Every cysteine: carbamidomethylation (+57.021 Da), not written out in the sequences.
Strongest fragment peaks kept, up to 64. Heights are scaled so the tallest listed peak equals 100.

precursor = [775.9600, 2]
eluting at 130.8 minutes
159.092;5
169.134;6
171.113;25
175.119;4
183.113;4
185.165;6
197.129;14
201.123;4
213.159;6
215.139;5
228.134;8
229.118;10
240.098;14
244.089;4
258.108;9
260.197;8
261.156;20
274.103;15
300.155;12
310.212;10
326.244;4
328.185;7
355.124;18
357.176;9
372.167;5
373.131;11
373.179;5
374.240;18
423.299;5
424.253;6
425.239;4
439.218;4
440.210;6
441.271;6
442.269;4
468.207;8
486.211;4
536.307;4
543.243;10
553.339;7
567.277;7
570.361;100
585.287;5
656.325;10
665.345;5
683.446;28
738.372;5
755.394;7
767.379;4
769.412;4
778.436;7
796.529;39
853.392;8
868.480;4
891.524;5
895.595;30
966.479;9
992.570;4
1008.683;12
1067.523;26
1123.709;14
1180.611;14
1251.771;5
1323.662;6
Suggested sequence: AVEQDLVIIPVINK (0.99)
Modified residues: none | Molecular formula: C71H123N17O21 | Error: -1.6 ppm | Explained intensity: 67% | Protein: Elongation factor 4 (lepA, O67618) | Organism: Aquifex aeolicus | Neutral mass: 1549.905 Da | Order taken from the database: A1-V2, P10-V11, N13-K14
Fragment matches: {"int. PV-CO": 169.134, "b(2)+": 171.113, "int. LV-CO": 185.165, "int. PV": 197.129, "int. VE-CO": 201.123, "int. LV": 213.159, "int. VE": 229.118, "int. EQ-H2O": 240.098, "int. EQ": 258.108, "y(2)+": 261.156, "b(3)+": 300.155, "int. IPV": 310.212, "int. LVI": 326.244, "int. DLV": 328.185, "int. VEQ": 357.176, "y(3)+": 374.240, "int. VIIP": 423.299, "int. PVIN": 424.253, "int. DLVI": 441.271, "b(5)+": 543.243, "y(5)-NH3+": 553.339, "y(5)+": 570.361, "b(6)+": 656.325, "y(6)+": 683.446, "b(7)-NH3+": 738.372, "b(7)+": 755.394, "y(7)+": 796.529, "b(8)+": 868.480, "y(8)+": 895.595, "y(9)+": 1008.683, "y(10)+": 1123.709, "y(11)+": 1251.771}
Probable co-eluting peptide: INDDTTLIEFELK/2 at m/z 775.90, with b(2)+ 228.134, y(2)+ 260.197, y(4)+ 536.307, y(6)+ 778.436, y(7)+ 891.524, y(8)+ 992.570, y(11)+ 1323.662

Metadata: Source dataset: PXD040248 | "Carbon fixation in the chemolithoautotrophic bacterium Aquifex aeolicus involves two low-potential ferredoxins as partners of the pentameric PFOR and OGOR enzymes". Derived from Aquifex aeolicus. Sample conditions: strain: VF5; material: cells; medium: SME mineral medium with thiosulfate under H2/CO2; time: late exponential phase; extract: total protein extract (5% SDS), S-Trap digestion. The proteins had been digested by trypsin. Tandem mass spectra were obtained on Q Exactive by means of HCD fragmentation.